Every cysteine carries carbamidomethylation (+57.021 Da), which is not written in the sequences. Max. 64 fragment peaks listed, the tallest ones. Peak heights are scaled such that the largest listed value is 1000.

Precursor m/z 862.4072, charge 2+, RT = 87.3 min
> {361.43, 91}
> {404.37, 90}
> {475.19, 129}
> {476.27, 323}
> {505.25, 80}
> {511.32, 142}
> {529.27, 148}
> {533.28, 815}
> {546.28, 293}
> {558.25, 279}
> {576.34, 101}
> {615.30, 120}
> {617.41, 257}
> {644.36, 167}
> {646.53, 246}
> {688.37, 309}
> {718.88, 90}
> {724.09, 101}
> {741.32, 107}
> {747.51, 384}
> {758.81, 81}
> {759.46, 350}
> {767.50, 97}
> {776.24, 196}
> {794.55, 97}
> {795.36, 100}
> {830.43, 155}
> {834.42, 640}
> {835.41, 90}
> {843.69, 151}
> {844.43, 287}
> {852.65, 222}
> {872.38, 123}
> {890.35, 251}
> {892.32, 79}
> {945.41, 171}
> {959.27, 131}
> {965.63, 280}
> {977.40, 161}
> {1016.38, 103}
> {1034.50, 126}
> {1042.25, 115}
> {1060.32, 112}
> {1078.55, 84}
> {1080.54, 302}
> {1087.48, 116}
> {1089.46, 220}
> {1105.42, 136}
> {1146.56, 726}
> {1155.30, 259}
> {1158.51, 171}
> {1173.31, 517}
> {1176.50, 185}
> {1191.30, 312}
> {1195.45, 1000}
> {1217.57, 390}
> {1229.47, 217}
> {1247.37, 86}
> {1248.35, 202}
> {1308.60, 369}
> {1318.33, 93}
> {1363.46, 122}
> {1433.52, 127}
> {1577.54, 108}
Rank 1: TADQLDDMSTIGDTIK (prob. 0.55); or TADQLDDMSTIGDTLK (prob. 0.40)
Mass alone cannot separate the I and L versions.
Matched peaks for the first candidate: 361.43 y3, 476.27 y4, 511.32 b5-H2O, 529.27 b5, 533.28 y5, 644.36 b6, 646.53 y6, 718.88 y13^2, 741.32 b7-H2O, 747.51 y7, 759.46 b7, 834.42 y8, 835.41 y8 M+1, 872.38 b8-H2O, 890.35 b8, 959.27 b9-H2O, 965.63 y9, 977.40 b9, 1060.32 b10-H2O, 1078.55 b10, 1080.54 y10, 1191.30 b11, 1195.45 y11, 1248.35 b12, 1308.60 y12, 1363.46 b13, 1577.54 b15

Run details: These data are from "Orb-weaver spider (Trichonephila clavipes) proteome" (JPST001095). The biological material was derived from Trichonephila clavipes. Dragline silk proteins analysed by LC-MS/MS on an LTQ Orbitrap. The sample: material: dragline silk. Enzyme used for proteolysis: trypsin. Instrument: LTQ Orbitrap. MS2 resolution: low (0.5 m/z tolerance).